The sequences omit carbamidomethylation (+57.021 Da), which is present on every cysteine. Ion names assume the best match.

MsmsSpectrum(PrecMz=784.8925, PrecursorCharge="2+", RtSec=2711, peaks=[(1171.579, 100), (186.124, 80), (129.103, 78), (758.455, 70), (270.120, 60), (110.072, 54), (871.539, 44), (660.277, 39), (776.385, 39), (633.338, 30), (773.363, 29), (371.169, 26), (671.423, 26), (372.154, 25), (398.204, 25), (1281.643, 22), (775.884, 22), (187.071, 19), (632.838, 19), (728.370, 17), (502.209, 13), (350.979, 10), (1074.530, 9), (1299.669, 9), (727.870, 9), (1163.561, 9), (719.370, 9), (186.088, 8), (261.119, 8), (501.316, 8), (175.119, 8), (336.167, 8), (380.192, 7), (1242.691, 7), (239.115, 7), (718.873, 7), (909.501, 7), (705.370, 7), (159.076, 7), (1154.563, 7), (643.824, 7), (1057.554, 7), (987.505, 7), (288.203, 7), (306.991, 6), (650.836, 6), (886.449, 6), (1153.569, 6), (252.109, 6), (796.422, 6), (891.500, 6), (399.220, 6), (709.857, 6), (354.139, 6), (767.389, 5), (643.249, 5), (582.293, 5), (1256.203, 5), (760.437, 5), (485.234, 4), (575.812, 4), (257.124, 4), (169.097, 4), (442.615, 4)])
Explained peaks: 270.120 -> y2, 371.169 -> y3, 502.209 -> y4, 660.277 -> y6, 773.363 -> y7, 886.449 -> y8, 987.505 -> y9, 1074.530 -> y10, 1171.579 -> y11, 398.204 -> b4, 582.293 -> b6, 796.422 -> b8, 909.501 -> b9, 1299.669 -> b13, 718.873 -> b14++, 252.109 -> y2-H2O, 354.139 -> y3-NH3, 643.249 -> y6-NH3, 1153.569 -> y11-H2O, 1154.563 -> y11-NH3, 380.192 -> b4-H2O, 891.500 -> b9-H2O, 1281.643 -> b13-H2O, 709.857 -> b14-H2O++, 775.884 -> parent-H2O++, 776.385 -> parent-NH3++, 159.076 -> TG internal, 186.124 -> GK internal, 239.115 -> TH internal, 110.072 -> imm. H, 719.370 -> b14++ iso1
Candidate sequences: {"(pyro)-QTGKPSTIISAMTHN": "very high"}
Monoisotopic mass: 1567.7664 Da; Precursor error: +2.6 ppm; Matched intensity: 57%; Backbone bonds with an ion: 10 of 14; Precursor neutral mass: 1567.770 Da; Order not shown by the fragments: Q1-K4, S10-A11

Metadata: Origin (species): Homo sapiens. MS/MS fragmentation: HCD.